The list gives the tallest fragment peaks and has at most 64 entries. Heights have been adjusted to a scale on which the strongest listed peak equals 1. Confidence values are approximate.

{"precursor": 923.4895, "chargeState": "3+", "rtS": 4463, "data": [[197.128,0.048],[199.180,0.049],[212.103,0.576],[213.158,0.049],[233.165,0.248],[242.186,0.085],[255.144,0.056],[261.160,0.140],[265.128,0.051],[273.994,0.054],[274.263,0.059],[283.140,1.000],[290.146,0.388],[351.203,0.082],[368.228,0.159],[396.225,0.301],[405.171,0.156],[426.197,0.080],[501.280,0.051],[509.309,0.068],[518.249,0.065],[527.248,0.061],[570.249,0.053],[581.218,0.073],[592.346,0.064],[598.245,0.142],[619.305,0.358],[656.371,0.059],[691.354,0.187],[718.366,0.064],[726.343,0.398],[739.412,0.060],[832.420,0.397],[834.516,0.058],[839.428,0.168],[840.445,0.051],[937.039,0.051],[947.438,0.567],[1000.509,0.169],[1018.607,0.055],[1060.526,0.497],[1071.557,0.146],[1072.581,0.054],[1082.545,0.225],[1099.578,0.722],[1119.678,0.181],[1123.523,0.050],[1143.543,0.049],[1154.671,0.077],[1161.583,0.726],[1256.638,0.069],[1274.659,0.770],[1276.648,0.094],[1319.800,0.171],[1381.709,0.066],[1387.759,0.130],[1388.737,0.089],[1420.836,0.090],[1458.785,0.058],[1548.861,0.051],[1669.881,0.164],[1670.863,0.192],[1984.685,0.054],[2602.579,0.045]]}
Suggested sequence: FILKPDDNGVPNAILTLDNVTLDDR (confident)
Modified residues: none; Chemical formula: C122H198N32O41; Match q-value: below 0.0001; Protein's organism: Drosophila melanogaster; Precursor neutral mass: 2767.447 Da; Residues the ladder does not order: F1-I2, L3-G9, P11-N12, D24-R25
Fragment annotation: internal-VP (197.128), internal-PN (212.103), a2 (233.165), internal-LK (242.186), b2 (261.160), internal-PNA (283.140), y2 (290.146), internal-PNAI (396.225), y3 (405.171), internal-PNAIL (509.309), y4 (518.249), internal-PDDNGV (598.245), y5 (619.305), b13++ (691.354), y6 (718.366), y7 (832.420), y8 (947.438), b9 (1000.509), y9 (1060.526), b10-NH3 (1082.545), b10 (1099.578), y10-H2O (1143.543), y10 (1161.583), y11-H2O (1256.638), y11 (1274.659), b13 (1381.709), y12 (1387.759), y13 (1458.785), y15 (1669.881)

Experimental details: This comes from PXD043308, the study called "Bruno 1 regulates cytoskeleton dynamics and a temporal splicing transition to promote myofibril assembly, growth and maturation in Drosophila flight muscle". Source organism: Drosophila melanogaster. Experimental condition: material: flight muscle. Protease used: trypsin. Spectra were acquired by HCD fragmentation; the instrument was Q Exactive HF.